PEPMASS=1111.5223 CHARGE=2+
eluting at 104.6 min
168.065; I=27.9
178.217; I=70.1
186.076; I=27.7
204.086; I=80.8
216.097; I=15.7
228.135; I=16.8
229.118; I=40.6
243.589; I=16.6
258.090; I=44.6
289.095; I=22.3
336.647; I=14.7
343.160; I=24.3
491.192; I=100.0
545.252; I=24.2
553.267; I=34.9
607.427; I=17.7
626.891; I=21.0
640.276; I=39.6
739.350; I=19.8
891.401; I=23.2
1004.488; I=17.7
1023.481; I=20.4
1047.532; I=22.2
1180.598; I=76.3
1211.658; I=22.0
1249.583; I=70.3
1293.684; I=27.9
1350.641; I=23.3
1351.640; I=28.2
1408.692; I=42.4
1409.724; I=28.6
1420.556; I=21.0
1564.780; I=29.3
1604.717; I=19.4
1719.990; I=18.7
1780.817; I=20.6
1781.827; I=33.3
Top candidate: VEVNPFGETPEGQVVC[Carbamidomethyl]FDAK
Confidence: 90%
Modifications: carbamidomethylation on C16
Monoisotopic mass: 2221.0361 Da
Error: -2.7 ppm
Bonds covered: 7 of 19
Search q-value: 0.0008
Source protein: Succinate--CoA ligase [GDP-forming] subunit beta, mitochondrial (SUCLG2, Q96I99)
Measured neutral mass: 2221.030 Da
Specificity: one end was not made by the enzyme
Residues the ladder does not order: V1-E2, V3-N4, P5-E8, P10-E11, G12-V14, C16-K20
Matched peaks: 229.118 b2, 343.160 int(EVN), 640.276 y5, 739.350 y6, 1023.481 y9, 1249.583 y11, 1350.641 y12, 1351.640 y12 isotope, 1564.780 b15-H2O, 1780.817 y16, 1781.827 y16 isotope

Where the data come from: Organism: Homo sapiens. Conditions of this sample: material: retinal pigment epithelium, organelle-enriched fraction; clinical group: no AMD (Minnesota Grading System stage 1). The sample was digested using trypsin. Instrument = Orbitrap Fusion Lumos.